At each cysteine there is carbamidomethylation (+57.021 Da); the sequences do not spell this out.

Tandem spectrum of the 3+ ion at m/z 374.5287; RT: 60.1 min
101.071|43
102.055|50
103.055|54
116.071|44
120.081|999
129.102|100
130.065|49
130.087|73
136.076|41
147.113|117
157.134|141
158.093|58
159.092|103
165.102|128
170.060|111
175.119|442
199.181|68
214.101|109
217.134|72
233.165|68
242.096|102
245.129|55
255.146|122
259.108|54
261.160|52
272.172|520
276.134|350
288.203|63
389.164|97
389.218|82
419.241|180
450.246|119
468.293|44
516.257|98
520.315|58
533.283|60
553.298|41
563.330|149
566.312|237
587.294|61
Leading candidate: FQIEANFPR 99%
Chemical formula: C52H76N14O14
Theoretical neutral mass: 1120.5665 Da
Error: -2.0 ppm
Cleavages seen: 6 of 8
From protein: FAS-associated factor 2 (FAF2, Q96CS3)
Taxon: Homo sapiens
Precursor neutral mass: 1120.564 Da
Residues the ladder does not order: F1-Q2, E4-A5
Ions assigned:
- F immonium, 120.081
- y2, 272.172
- y1, 175.119
- b2, 276.134
- y3, 419.241
- y2-NH3, 255.146
- y4-NH3, 516.257
- b3, 389.218
- FP-CO internal, 217.134
- y5-NH3, 587.294
- y4, 533.283
- y1-NH3, 158.093
- FP internal, 245.129
- b2-NH3, 259.108
- E immonium, 102.055
- Q immonium, 101.071

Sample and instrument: The sample analysed here came from Homo sapiens. The sample: material: bladder tissue; method: LC-MS/MS, Q Exactive HF. enzyme=trypsin. MS2 fragmentation method: HCD.